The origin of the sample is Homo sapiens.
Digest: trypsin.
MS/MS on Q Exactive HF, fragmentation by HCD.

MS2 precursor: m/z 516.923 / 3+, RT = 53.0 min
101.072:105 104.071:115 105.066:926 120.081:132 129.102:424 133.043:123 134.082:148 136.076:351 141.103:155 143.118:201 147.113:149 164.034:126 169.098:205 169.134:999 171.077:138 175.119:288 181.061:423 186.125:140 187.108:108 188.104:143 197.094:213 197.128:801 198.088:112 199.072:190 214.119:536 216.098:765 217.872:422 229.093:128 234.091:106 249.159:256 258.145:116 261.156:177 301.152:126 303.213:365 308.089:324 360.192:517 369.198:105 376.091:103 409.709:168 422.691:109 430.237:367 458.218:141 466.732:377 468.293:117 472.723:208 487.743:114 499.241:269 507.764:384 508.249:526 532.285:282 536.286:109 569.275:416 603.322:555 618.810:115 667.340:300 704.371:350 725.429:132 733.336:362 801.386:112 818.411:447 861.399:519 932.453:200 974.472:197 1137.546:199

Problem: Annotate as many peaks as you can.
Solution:
| m/z | ion |
|---|---|
| 101.07 | Q immonium |
| 136.08 | Y immonium |
| 175.12 | y1 |
| 188.10 | a2 |
| 198.09 | b2-H2O |
| 199.07 | b2-NH3 |
| 216.10 | b2 |
| 360.19 | PVY internal |
| 369.20 | y2 |
| 422.69 | y6-NH3²⁺ |
| 487.74 | y7²⁺ |
| 569.28 | y8²⁺ |
| 618.81 | y9²⁺ |
| 667.34 | y10²⁺ |
| 733.34 | y5 |
| 861.40 | y6 |
| 974.47 | y7 |
| 1137.55 | y8 |

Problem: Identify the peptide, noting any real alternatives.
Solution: SQPVYIQYSNH[+57.0215]R [probable]

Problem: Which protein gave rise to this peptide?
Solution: Polypyrimidine tract-binding protein 3 (PTBP3, O95758), residues 123 to 134.

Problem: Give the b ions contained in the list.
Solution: b2.

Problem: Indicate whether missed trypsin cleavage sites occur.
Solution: The peptide contains none.

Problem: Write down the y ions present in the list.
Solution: y1, y2, y5, y6, y7, y8, y9 and y10.